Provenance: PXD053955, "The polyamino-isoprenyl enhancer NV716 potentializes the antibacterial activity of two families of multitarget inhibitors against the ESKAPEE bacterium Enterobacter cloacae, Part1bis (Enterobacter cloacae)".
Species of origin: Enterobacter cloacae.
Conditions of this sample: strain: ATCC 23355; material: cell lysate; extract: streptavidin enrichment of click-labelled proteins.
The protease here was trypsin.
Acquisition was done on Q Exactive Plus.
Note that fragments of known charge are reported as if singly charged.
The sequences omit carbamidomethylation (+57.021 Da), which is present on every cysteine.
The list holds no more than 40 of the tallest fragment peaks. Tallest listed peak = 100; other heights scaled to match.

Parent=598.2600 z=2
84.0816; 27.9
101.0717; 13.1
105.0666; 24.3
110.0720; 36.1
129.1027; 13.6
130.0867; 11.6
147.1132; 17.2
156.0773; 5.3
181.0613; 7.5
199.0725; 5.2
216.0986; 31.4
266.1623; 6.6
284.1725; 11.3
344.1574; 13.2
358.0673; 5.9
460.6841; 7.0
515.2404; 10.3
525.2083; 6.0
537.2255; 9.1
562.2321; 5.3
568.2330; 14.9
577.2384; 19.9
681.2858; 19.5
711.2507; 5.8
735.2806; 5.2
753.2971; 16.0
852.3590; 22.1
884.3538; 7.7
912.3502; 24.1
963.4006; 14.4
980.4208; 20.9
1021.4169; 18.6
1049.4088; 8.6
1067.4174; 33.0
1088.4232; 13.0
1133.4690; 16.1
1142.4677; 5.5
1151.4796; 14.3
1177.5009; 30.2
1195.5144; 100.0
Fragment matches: K-NH3 immonium 84.0816 | Q immonium 101.0717 | H immonium 110.0720 | y1-H2O 129.1027 | y1-NH3 130.0867 | y1 147.1132 | b2-NH3 199.0725 | b2 216.0986 | y2-H2O 266.1623 | y2 284.1725 | b3 344.1574 | y4 515.2404 | b9²⁺ 525.2083 | b6 681.2858 | y6 753.2971 | y7 852.3590 | a8 884.3538 | b8 912.3502 | y8-NH3 963.4006 | y8 980.4208 | a9 1021.4169 | b9 1049.4088 | parent 1195.5144
Match: SQQVTDACHK with a sodium ion in place of a proton (+21.982 Da) (unlocalised) (90%)
Precursor neutral mass: 1194.505 Da